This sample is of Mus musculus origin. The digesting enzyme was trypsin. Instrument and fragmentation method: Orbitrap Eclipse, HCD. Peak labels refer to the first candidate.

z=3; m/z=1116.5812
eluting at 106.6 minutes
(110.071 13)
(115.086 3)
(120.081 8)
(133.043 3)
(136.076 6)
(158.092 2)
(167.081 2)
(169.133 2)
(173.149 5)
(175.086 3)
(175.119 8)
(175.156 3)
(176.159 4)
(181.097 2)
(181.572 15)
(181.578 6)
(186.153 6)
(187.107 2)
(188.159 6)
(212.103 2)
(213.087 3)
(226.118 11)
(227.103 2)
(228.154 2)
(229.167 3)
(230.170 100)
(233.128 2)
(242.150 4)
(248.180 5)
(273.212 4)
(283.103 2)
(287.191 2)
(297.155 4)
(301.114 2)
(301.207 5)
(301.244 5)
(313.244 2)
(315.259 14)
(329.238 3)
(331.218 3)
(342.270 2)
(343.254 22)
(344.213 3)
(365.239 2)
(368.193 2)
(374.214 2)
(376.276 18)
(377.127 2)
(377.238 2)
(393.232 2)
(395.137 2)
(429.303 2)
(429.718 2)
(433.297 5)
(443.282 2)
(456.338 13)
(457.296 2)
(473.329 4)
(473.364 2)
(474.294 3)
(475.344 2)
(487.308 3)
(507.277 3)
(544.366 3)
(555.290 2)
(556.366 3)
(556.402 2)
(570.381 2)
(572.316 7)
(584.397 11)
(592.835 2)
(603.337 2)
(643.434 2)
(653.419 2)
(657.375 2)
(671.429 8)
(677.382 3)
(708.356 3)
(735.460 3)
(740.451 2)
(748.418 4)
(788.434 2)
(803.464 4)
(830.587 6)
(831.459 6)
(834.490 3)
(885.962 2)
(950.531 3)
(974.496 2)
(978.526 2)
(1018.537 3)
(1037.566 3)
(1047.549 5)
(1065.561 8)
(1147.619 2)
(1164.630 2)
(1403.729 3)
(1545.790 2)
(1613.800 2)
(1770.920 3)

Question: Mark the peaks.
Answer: {"y(1) +R": 175.119, "y(3) +AQ": 374.214, "y(5) +PT": 572.316, "y(10)": 1403.729, "y(14)": 1770.920, "y(14)^2": 885.962, "b(1) +[+229.1629]-L": 343.254, "b(2) +L": 456.338, "b(3) +Q": 584.397, "b(4) +S": 671.429, "b(5) +C[+57.0215]": 831.459, "b(6) +F": 978.526, "b(7) +S": 1065.561, "b(8) +V": 1164.630, "y(1)-NH3": 158.092, "y(5)-NH3": 555.290, "b(4)-H2O": 653.419, "b(7)-H2O": 1047.549, "a(1)": 315.259, "a(3)": 556.402, "a(4)": 643.434, "a(5)": 803.464, "a(6)": 950.531, "a(7)": 1037.566, "int(PQA)": 297.155, "int(QGD)": 301.114, "int(PQAA)": 368.193, "int(SC[+57.0215]F-H2O)": 377.127, "int(SC[+57.0215]F)": 395.137, "int(K[+229.1629]PT)": 556.366, "immonium F": 120.081, "immonium C(cam)": 133.043, "whole tag": 230.170}

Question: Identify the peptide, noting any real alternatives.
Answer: [+229.1629]-LLQSC[+57.0215]FSVLQGDPQAASEEEK[+229.1629]PTAQR
Confidence: 0.99